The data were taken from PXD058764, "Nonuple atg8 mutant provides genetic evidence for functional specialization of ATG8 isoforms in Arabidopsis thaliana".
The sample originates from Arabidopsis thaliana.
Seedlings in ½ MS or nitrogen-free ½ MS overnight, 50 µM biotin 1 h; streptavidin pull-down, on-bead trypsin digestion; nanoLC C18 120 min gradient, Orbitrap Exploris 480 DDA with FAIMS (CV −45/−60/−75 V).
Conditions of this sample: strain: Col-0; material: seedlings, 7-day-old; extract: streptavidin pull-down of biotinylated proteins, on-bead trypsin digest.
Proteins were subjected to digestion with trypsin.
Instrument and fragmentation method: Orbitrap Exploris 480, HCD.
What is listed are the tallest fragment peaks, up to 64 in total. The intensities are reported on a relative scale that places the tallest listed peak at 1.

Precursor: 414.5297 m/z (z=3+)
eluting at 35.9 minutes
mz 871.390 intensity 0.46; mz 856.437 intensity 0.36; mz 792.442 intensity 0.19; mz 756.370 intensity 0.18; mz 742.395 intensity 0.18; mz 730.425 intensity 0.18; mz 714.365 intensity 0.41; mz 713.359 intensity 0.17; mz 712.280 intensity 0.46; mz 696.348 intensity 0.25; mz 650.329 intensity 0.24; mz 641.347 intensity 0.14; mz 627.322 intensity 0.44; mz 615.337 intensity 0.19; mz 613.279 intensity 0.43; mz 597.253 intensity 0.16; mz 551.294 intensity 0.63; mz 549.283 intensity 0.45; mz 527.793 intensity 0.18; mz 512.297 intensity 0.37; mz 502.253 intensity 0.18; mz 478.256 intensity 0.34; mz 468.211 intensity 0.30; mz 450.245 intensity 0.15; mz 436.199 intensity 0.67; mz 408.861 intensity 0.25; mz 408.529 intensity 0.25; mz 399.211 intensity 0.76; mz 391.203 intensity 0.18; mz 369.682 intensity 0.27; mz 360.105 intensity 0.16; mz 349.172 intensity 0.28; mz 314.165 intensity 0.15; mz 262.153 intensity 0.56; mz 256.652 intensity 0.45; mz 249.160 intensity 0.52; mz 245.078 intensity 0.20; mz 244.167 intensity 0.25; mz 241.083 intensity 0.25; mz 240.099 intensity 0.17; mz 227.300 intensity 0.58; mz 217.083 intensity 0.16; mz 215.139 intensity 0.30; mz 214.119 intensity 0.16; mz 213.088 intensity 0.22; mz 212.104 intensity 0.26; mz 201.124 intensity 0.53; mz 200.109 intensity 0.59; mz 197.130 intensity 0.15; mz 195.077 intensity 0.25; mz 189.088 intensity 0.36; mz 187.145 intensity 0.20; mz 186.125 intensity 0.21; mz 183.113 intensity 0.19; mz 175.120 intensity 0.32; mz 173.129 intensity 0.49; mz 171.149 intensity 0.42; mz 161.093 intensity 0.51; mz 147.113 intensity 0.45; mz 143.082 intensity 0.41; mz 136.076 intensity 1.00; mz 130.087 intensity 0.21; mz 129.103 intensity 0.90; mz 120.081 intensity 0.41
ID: QEIDEDLHSR
How sure: 99%
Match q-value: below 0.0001 | Order not fixed by the main ion series: Q1-I3
Annotation:
175.120,y1
200.109,y3^2+
240.099,b2-H2O
241.083,b2-NH3
256.652,y4^2+
262.153,y2
314.165,y5^2+
360.105,int. DED
369.682,y6-H2O^2+
399.211,y3
408.529,parent-H2O^3+
408.861,parent-NH3^3+
436.199,y7^2+
468.211,b4-H2O
512.297,y4
597.253,b5-H2O
627.322,y5
712.280,b6-H2O
756.370,y6
871.390,y7